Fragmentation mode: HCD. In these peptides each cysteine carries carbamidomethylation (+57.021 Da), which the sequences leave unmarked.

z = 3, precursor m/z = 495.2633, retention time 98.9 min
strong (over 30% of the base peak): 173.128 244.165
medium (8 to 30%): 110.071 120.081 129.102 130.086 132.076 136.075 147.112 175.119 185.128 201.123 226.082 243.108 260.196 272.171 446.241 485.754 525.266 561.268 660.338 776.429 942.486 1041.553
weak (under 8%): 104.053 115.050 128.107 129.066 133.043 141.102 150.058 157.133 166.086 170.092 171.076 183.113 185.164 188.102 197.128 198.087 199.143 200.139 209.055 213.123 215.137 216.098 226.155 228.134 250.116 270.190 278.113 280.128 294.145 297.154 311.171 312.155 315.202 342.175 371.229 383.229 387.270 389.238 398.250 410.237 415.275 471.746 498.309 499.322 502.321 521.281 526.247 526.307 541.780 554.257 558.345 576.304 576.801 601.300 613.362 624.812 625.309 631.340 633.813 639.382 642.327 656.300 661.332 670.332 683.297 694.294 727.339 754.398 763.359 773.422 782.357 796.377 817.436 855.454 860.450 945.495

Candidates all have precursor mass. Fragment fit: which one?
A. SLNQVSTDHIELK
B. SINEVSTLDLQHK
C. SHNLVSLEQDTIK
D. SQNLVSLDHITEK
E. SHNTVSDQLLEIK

The answer is A.

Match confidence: confident, 99%
Annotated peaks: imm H at 110.071; y1-H2O at 129.102; y1-NH3 at 130.086; y1 at 147.112; a2 at 173.128; b2-H2O at 183.113; b2 at 201.123; y2 at 260.196; b3-H2O at 297.154; int NQV at 342.175; y3-H2O at 371.229; y3 at 389.238; y8 2+ at 471.746; y4 at 502.321; y9 2+ at 521.281; b5-NH3 at 525.266; y10-H2O 2+ at 576.304; y10-NH3 2+ at 576.801; y11-NH3 2+ at 633.813; y5 at 639.382; y11 2+ at 642.327; y7 at 855.454; y8 at 942.486; y9 at 1041.553